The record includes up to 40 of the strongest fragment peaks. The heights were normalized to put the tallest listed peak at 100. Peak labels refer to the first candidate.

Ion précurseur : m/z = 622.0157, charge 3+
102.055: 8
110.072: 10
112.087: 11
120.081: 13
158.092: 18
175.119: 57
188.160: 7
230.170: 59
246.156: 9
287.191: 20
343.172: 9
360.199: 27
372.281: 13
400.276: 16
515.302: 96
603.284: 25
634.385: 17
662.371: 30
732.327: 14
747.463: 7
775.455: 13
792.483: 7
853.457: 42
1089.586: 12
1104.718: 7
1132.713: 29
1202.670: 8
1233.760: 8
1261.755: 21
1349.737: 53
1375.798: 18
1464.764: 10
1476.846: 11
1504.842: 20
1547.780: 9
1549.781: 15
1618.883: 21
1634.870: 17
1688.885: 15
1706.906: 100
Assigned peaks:
ion	m/z
y1 +R	175.119
y2 +A	246.156
y3 +N	360.199
y5 +NE	603.284
y6 +E	732.327
y7 +K[TMT6plex]	1089.586
y8 +L	1202.670
y9 +F	1349.737
y10 +D	1464.764
b1 +[TMT6plex]-G	287.191
b2 +I	400.276
b3 +D	515.302
b4 +F	662.371
b5 +L	775.455
b6 +K[TMT6plex]	1132.713
b7 +E	1261.755
b8 +N	1375.798
b9 +E	1504.842
b10 +N	1618.883
y1-NH3	158.092
y3-NH3	343.172
a2	372.281
a5	747.463
a6	1104.718
a7	1233.760
a9	1476.846
E immonium	102.055
R-NH3 immonium	112.087
F immonium	120.081
whole tag	230.170
Call: [TMT6plex]-GIDFLK[TMT6plex]ENENAR
Assignment confidence: confident, 99%
Could also be: none in contention
Modifications: a TMT 6/10/11-plex tag on the N-terminus and a TMT 6/10/11-plex tag on K6
Calculated monoisotopic mass: 1863.0256 Da
Error: -0.2 ppm
Intensity explained: 74%
Bonds covered: 11 of 11
Stretches of unproven order: none

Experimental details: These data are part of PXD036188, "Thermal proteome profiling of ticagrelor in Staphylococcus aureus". In terms of species, the sample is from Staphylococcus aureus. Peptides were generated by digestion with trypsin. Run on Q Exactive.